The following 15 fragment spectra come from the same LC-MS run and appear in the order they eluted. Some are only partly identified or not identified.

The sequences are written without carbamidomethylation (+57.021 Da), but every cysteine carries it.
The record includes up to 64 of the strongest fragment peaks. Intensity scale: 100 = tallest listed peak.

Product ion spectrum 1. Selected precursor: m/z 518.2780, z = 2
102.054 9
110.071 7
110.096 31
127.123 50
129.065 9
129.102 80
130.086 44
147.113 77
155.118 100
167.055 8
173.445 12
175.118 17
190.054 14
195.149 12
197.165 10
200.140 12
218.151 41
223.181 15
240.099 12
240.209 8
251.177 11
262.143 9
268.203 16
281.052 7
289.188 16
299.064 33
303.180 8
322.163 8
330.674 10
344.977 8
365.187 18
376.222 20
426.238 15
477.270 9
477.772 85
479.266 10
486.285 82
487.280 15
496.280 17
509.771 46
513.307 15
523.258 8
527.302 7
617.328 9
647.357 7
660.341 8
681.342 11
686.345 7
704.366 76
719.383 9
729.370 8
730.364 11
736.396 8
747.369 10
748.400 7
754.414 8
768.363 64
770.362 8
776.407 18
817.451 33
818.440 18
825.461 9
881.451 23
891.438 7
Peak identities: 147.113 y1 | 218.151 y2 | 289.188 y3 | 376.222 y4 | 523.258 y5 | 768.363 y8 | 881.451 y9 | 155.118 b1 | 268.203 b2 | 513.307 b5 | 660.341 b6 | 330.674 b6^2+ | 747.369 b7 | 129.102 y1-H2O | 130.086 y1-NH3 | 200.140 y2-H2O | 617.328 y7-CH4SO | 251.177 b2-NH3 | 496.280 b5-NH3 | 322.163 b6-NH3^2+ | 729.370 b7-H2O | 365.187 b7-H2O^2+ | 754.414 b8-CH4SO | 127.123 a1 | 240.209 a2 | 719.383 a7 | 486.285 precursor-CH4SO^2+ | 509.771 precursor-NH3^2+
Best candidate: (+26.02)-KLSSAM(+15.99)SAAK, probability 90%
Matched intensity: 58%
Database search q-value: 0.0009

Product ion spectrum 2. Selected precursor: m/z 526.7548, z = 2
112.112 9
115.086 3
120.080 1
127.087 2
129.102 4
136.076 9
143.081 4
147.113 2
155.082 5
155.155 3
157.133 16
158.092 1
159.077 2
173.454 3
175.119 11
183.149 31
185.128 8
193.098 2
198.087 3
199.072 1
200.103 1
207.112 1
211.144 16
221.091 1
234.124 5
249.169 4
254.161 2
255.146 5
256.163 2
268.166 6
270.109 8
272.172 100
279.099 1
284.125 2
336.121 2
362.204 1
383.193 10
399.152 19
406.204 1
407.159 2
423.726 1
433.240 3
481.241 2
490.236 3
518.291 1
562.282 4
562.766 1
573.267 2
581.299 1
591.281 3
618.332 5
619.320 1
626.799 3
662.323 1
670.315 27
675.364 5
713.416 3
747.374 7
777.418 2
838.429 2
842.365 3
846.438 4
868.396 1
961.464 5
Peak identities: 175.119 y1 | 272.172 y2 | 573.267 y5 | 670.315 y6 | 842.365 y8 | 211.144 b2 | 268.166 b3 | 383.193 b4 | 158.092 y1-NH3 | 254.161 y2-H2O | 255.146 y2-NH3 | 112.112 a1 | 183.149 a2 | 127.087 PG-CO internal | 155.082 PG internal | 270.109 GDP internal | 284.125 PGE internal | 399.152 DPGE internal
Best candidate: (+26.02)-LAGDPGEDPR, probability 90%
Matched intensity: 64%
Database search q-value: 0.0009

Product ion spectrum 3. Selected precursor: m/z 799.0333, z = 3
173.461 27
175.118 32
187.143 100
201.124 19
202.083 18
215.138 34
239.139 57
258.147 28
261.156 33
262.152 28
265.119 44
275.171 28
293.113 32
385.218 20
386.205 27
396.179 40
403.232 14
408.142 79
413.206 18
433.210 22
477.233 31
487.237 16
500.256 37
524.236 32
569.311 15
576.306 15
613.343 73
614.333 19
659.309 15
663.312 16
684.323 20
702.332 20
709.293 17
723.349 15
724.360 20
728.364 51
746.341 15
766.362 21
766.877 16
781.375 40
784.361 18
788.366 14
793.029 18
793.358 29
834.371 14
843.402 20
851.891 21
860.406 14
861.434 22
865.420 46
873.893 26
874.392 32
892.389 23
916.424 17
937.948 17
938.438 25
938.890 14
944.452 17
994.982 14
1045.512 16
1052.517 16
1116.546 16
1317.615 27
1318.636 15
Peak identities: 175.118 y1 | 500.256 y4 | 613.343 y5 | 728.364 y6 | 865.420 y7 | 433.210 y7^2+ | 873.893 y14^2+ | 937.948 y15^2+ | 293.113 b2 | 408.142 b3 | 709.293 b11^2+ | 834.371 b13^2+ | 265.119 a2 | 793.029 precursor-H2O^3+ | 793.358 precursor-NH3^3+ | 874.392 y14^2+ iso1
Best candidate: YEDIKSKEEQELHDIHSTR + a calcium ion in place of two protons (+37.947 Da) (site open), probability 90%

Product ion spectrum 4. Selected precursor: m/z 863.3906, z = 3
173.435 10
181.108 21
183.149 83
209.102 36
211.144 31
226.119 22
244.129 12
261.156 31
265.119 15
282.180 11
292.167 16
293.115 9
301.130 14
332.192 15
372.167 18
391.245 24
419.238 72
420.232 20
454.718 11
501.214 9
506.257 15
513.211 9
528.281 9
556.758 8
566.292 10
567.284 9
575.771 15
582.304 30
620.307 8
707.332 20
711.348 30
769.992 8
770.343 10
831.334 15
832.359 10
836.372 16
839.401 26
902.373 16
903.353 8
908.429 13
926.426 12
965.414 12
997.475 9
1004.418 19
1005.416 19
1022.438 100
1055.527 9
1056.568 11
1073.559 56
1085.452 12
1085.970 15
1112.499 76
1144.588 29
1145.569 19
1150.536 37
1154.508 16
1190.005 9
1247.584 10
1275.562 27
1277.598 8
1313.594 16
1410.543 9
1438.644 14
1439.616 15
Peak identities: 261.156 y2 | 332.192 y3 | 506.257 y5 | 620.307 y6 | 707.332 y7 | 836.372 y8 | 965.414 y9 | 1022.438 y10 | 1150.536 y11 | 575.771 y11^2+ | 1313.594 y12 | 211.144 b2 | 282.180 b3 | 419.238 b4 | 582.304 b5 | 711.348 b6 | 839.401 b7 | 926.426 b8 | 997.475 b9 | 1112.499 b10 | 556.758 b10^2+ | 1275.562 b11 | 1438.644 b12 | 244.129 y2-NH3 | 1004.418 y10-H2O | 1005.416 y10-NH3 | 908.429 b8-H2O | 454.718 b8-H2O^2+ | 183.149 a2 | 391.245 a4 | 181.108 AH-CO internal | 209.102 AH internal | 265.119 YE-CO internal | 292.167 YK internal | 293.115 YE internal | 301.130 HY internal | 372.167 AHY internal
Best candidate: (+26.02)-AIAHYEQSADYYKGEESNSSANK, probability 85%; else other, probability 15%
Matched intensity: 71%
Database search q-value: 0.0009

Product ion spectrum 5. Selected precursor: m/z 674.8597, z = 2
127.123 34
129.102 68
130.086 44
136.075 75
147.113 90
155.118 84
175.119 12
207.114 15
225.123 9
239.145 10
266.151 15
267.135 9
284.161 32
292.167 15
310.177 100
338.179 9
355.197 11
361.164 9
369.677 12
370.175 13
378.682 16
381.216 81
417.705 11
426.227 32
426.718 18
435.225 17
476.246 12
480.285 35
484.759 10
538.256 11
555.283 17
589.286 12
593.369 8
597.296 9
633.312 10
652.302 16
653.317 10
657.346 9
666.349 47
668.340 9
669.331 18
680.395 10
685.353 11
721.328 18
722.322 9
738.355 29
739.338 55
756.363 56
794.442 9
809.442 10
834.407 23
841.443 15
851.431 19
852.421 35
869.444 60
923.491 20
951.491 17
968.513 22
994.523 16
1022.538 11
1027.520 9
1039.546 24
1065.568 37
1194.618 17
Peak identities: 147.113 y1 | 310.177 y2 | 381.216 y3 | 480.285 y4 | 593.369 y5 | 680.395 y6 | 794.442 y7 | 923.491 y8 | 994.523 y9 | 1065.568 y10 | 1194.618 y11 | 155.118 b1 | 284.161 b2 | 355.197 b3 | 426.227 b4 | 555.283 b5 | 669.331 b6 | 756.363 b7 | 378.682 b7^2+ | 869.444 b8 | 435.225 b8^2+ | 968.513 b9 | 484.759 b9^2+ | 1039.546 b10 | 129.102 y1-H2O | 130.086 y1-NH3 | 292.167 y2-H2O | 589.286 y11-NH3^2+ | 266.151 b2-H2O | 267.135 b2-NH3 | 338.179 b3-NH3 | 538.256 b5-NH3 | 652.302 b6-NH3 | 738.355 b7-H2O | 739.338 b7-NH3 | 369.677 b7-H2O^2+ | 370.175 b7-NH3^2+ | 851.431 b8-H2O | 852.421 b8-NH3 | 426.718 b8-NH3^2+ | 951.491 b9-NH3 | 476.246 b9-NH3^2+ | 1022.538 b10-NH3 | 127.123 a1 | 841.443 a8 | 666.349 precursor-NH3^2+ | 136.075 immonium Y
Best candidate: (+26.02)-KEAAENSLVAYK, probability 90%
Matched intensity: 88%
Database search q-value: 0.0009

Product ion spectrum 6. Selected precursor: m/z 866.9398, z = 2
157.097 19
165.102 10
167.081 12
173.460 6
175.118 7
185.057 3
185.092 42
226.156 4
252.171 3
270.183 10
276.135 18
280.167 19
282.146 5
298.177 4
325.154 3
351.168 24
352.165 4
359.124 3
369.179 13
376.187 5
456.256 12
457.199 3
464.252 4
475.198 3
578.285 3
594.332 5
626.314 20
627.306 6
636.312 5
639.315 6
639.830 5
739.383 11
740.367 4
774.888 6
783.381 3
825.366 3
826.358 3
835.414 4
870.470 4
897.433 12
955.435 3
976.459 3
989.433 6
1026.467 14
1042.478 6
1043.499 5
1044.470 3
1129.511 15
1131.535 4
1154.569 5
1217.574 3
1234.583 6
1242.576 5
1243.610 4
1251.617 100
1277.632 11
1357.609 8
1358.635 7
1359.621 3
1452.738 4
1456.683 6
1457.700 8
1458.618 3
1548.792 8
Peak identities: 175.118 y1 | 636.312 y5 | 783.381 y6 | 897.433 y7 | 1026.467 y8 | 1154.569 y9 | 1251.617 y10 | 626.314 y10^2+ | 1548.792 y13 | 774.888 y13^2+ | 185.092 b2 | 282.146 b3 | 369.179 b4 | 1457.700 b13 | 1234.583 y10-NH3 | 167.081 b2-H2O | 351.168 b4-H2O | 464.252 b5-H2O | 157.097 a2 | 226.156 PK internal | 280.167 PSI-H2O internal | 298.177 PSI internal
Best candidate: (+26.02)-SAPSIPKENFSCLTR, probability 85%; else other, probability 15%
Matched intensity: 59%
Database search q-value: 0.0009

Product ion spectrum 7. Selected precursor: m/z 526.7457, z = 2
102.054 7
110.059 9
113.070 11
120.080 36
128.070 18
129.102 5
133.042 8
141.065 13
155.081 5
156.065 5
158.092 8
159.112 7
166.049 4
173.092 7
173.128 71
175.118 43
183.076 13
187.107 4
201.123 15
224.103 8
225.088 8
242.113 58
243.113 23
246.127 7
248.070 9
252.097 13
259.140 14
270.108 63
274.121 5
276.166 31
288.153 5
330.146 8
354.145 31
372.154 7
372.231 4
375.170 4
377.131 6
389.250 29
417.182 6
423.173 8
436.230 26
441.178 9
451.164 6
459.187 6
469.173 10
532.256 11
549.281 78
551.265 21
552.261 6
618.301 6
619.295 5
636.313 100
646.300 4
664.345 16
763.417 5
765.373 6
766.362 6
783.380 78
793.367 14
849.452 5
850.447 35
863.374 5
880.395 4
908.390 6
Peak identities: 175.118 y1 | 276.166 y2 | 389.250 y3 | 549.281 y4 | 636.313 y5 | 783.380 y6 | 156.065 b1 | 270.108 b2 | 158.092 y1-NH3 | 259.140 y2-NH3 | 532.256 y4-NH3 | 618.301 y5-H2O | 765.373 y6-H2O | 880.395 y7-NH3 | 252.097 b2-H2O | 128.070 a1 | 242.113 a2 | 246.127 CL-CO internal | 248.070 SC internal | 274.121 CL internal | 375.170 CLT internal | 102.054 immonium E | 120.080 immonium F | 133.042 immonium C(cam)
Best candidate: (+26.02)-ENFSCLTR, probability 90%
Matched intensity: 58%
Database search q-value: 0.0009

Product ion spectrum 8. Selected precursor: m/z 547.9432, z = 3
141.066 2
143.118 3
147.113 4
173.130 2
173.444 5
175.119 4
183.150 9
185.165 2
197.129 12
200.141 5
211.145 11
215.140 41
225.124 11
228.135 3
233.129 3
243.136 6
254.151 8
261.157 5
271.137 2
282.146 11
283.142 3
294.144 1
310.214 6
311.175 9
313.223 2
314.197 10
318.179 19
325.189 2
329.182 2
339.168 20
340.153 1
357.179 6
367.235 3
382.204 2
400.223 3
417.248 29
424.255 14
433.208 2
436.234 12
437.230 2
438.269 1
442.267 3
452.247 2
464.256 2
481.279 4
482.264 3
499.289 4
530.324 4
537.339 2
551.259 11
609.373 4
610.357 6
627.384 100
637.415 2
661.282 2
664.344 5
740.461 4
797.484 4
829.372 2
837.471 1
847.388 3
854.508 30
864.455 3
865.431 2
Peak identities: 175.119 y1 | 436.234 y4 | 551.259 y5 | 664.344 y6 | 864.455 y8 | 482.264 y9^2+ | 340.153 b6^2+ | 433.208 b8^2+ | 661.282 b6-H2O | 847.388 b8-H2O | 233.129 a2
Best candidate: (+42.01)-AFGHHSVSLLDGGFR, probability 35%; else other, probability 65%

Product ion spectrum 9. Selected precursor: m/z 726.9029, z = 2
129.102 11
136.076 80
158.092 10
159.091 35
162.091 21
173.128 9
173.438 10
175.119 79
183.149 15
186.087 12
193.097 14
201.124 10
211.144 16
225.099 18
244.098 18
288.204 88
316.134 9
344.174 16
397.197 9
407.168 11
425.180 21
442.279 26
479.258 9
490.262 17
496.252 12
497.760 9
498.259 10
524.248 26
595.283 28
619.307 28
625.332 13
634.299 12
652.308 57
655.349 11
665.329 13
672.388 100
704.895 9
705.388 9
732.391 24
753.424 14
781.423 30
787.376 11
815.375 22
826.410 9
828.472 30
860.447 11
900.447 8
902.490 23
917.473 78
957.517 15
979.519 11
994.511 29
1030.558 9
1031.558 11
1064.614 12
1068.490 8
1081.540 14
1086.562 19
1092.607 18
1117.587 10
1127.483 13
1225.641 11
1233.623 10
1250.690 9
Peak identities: 175.119 y1 | 672.388 y5 | 828.472 y7 | 957.517 y8 | 479.258 y8^2+ | 1086.562 y9 | 211.144 b2 | 625.332 b5 | 781.423 b7 | 979.519 b9 | 490.262 b9^2+ | 1092.607 b10 | 158.092 y1-NH3 | 344.174 y2-NH3 | 655.349 y5-NH3 | 1225.641 y10-NH3 | 665.329 b6-NH3 | 183.149 a2 | 753.424 a7 | 1064.614 a10 | 159.091 immonium W
Best candidate: (+26.02)-IAREEGVPTLWR, probability 85%; else other, probability 15%
Matched intensity: 36%
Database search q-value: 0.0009

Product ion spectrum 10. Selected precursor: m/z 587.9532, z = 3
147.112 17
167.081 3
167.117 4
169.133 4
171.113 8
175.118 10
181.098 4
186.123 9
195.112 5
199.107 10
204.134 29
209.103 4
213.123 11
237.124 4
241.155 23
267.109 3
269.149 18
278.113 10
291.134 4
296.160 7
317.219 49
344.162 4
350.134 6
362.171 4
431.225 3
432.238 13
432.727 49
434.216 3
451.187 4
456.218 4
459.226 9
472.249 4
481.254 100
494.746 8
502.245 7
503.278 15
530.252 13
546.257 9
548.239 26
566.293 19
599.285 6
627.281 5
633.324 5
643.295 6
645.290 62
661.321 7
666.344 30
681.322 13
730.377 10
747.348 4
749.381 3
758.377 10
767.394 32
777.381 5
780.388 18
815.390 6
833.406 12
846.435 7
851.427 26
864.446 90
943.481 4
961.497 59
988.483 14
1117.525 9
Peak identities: 175.118 y1 | 566.293 y4 | 681.322 y5 | 780.388 y6 | 851.427 y7 | 988.483 y8 | 494.746 y8^2+ | 1117.525 y9 | 747.348 y12^2+ | 269.149 b2 | 546.257 b4 | 456.218 b7^2+ | 241.155 a2
Best candidate: (+26.02)-IEYNVEHAVDYVER, probability 85%; else other, probability 15%
Matched intensity: 18%
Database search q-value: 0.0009

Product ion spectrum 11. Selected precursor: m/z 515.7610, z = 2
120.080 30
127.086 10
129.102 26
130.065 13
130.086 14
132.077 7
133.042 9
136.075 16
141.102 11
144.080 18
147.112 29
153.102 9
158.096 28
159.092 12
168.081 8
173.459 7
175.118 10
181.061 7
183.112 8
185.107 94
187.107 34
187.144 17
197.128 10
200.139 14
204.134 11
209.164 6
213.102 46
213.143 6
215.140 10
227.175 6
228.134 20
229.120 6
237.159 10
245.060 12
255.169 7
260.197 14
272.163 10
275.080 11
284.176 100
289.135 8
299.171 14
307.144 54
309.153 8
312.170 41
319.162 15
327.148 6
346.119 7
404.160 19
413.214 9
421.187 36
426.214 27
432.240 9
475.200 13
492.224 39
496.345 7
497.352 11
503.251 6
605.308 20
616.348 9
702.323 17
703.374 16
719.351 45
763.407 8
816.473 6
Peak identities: 147.112 y1 | 307.144 y2 | 421.187 y3 | 492.224 y4 | 605.308 y5 | 719.351 y6 | 312.170 b2 | 426.214 b3 | 129.102 y1-H2O | 130.086 y1-NH3 | 289.135 y2-H2O | 404.160 y3-NH3 | 475.200 y4-NH3 | 702.323 y6-NH3 | 284.176 a2 | 200.139 NL-CO internal | 228.134 NL internal | 275.080 NC internal | 299.171 NLA internal | 346.119 ANC internal | 413.214 NLAN internal | 133.042 immonium C(cam) | 159.092 immonium W
Best candidate: (+26.02)-VWNLANCK, probability 85%; else other, probability 15%
Matched intensity: 50%
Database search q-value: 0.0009

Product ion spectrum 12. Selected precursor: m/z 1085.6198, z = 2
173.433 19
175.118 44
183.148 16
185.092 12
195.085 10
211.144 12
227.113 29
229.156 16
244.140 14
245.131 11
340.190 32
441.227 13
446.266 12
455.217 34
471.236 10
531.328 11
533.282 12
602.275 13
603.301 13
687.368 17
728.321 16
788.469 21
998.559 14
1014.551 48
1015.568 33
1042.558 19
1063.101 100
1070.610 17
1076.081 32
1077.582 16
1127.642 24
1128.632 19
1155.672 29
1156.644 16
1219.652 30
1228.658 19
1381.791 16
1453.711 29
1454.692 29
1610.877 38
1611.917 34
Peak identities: 175.118 y1 | 446.266 y4 | 788.469 y8 | 1014.551 y10 | 1127.642 y11 | 244.140 b2 | 1155.672 b11 | 1381.791 b13 | 227.113 b2-NH3
Best candidate: SRLTTPATLTLPEIAASGLTR at M+1, probability 90%
Matched intensity: 25%
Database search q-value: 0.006

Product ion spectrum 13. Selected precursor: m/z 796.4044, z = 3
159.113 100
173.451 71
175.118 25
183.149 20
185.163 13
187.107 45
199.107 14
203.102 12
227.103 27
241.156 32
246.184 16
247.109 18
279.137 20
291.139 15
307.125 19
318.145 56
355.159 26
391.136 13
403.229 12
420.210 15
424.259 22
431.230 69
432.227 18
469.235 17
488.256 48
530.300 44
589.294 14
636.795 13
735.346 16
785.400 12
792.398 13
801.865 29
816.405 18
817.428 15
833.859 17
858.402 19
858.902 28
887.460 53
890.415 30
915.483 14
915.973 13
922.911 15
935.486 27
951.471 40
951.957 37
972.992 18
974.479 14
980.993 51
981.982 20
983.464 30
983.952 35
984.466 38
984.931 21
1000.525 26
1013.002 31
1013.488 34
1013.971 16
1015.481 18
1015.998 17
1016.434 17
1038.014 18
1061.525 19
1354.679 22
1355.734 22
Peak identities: 175.118 y1 | 589.294 y5 | 816.405 y7 | 887.460 y8 | 1000.525 y9 | 1354.679 y12 | 247.109 b2 | 318.145 b3 | 431.230 b4 | 530.300 b5 | 785.400 b7-H2O | 1015.481 b9-H2O | 355.159 PEQ internal
Best candidate: (+26.02)-YGALVICETPEQIANLEEVGR, probability 90%
Matched intensity: 24%
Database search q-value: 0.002

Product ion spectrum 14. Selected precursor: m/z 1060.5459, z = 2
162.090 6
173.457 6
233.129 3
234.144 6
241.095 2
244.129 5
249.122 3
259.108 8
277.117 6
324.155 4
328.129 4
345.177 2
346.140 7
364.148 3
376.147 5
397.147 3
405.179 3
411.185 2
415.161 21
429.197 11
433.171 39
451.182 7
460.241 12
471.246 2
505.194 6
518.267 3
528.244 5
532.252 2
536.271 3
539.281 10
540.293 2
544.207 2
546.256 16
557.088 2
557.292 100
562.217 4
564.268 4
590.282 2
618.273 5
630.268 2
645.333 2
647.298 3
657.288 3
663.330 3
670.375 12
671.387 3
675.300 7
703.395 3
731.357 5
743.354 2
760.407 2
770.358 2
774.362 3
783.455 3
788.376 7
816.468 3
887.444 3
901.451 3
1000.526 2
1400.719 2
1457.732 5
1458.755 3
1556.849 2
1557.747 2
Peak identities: 234.144 y2 | 460.241 y4 | 557.292 y5 | 670.375 y6 | 783.455 y7 | 1400.719 y12 | 1457.732 y13 | 1556.849 y14 | 277.117 b2 | 364.148 b3 | 451.182 b4 | 564.268 b5 | 663.330 b6 | 345.177 y3-H2O | 539.281 y5-H2O | 259.108 b2-H2O | 346.140 b3-H2O | 433.171 b4-H2O | 546.256 b5-H2O | 645.333 b6-H2O | 162.090 a1 | 249.122 a2 | 536.271 a5 | 324.155 PPE internal | 376.147 PYD internal | 411.185 PPES internal | 471.246 DEII internal | 505.194 PYDE internal | 618.273 PYDEI internal | 731.357 PYDEII internal
Best candidate: (+42.01)-FSSSIVGPYDEIILPPESK, probability 90%
Matched intensity: 69%
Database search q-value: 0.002

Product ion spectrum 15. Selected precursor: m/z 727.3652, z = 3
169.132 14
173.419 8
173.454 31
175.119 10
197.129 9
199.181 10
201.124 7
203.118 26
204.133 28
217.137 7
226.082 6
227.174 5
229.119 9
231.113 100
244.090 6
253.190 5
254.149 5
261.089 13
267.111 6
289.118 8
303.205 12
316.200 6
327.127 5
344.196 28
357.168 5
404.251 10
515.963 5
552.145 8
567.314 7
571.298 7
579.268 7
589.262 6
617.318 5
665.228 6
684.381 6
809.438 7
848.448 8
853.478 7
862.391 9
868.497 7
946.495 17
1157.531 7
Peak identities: 204.133 y2 | 303.205 y3 | 404.251 y4 | 567.314 y5 | 809.438 y7 | 946.495 y8 | 862.391 y14^2+ | 231.113 b2 | 344.196 b3 | 617.318 b5 | 203.118 a2 | 316.200 a3 | 199.181 II-CO internal | 201.124 TV internal | 227.174 II internal | 229.119 DL internal | 267.111 HE internal | 552.145 CM(+15.99)ED internal
Best candidate: (+26.02)-FGIICM(+15.99)EDLIHEIYTVGK, probability 85%; else other, probability 15%
Matched intensity: 60%
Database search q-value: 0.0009

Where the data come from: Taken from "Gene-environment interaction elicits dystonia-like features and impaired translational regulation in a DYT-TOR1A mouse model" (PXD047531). This sample is of Mus musculus origin. The protease here was trypsin. Tandem mass spectra were obtained on Orbitrap Fusion by means of HCD fragmentation.